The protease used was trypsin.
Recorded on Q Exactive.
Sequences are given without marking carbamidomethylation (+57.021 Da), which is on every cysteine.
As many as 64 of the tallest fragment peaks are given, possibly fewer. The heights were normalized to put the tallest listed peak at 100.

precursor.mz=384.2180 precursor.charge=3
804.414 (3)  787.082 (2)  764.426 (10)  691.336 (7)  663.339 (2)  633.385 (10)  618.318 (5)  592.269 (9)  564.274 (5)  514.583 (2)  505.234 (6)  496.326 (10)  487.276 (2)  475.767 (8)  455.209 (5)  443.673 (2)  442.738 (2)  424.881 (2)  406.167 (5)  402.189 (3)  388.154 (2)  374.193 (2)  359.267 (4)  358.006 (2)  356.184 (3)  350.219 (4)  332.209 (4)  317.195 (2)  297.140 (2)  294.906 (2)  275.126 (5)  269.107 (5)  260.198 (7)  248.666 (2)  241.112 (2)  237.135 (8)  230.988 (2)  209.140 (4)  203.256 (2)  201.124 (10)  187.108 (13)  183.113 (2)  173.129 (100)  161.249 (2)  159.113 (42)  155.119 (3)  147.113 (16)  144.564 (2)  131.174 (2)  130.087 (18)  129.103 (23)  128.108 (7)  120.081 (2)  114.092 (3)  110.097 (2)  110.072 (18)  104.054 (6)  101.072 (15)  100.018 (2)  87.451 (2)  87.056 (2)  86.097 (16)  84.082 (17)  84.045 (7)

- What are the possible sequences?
  TVSVMHHVIK 99%

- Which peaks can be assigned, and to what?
  y1 147.113; y2 260.198; y3 359.267; y4 496.326; y4^2 248.666; y5 633.385; y5^2 317.195; y6 764.426; y8^2 475.767; b2 201.124; y1-18 129.103; y1-17 130.087; b2-18 183.113; a2 173.129; internal VS-28 159.113; internal VS 187.108; internal HV-28 209.140; internal HV 237.135; internal MH-28 241.112; internal MH 269.107; internal HH 275.126; internal HVI 350.219; internal HHV 374.193; internal MHH 406.167; internal SVMH 455.209; internal HHVI 487.276; internal VMHH 505.234; imm. K-17 84.082; imm. L/I 86.097; imm. M 104.054; imm. H 110.072

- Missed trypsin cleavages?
  No.

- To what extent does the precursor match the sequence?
  Computed m/z 384.2182, giving -0.6 ppm error.

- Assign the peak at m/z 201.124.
  The peak at m/z 201.124 comes from b2, that is, the first 2 residues (TV), charge 1+.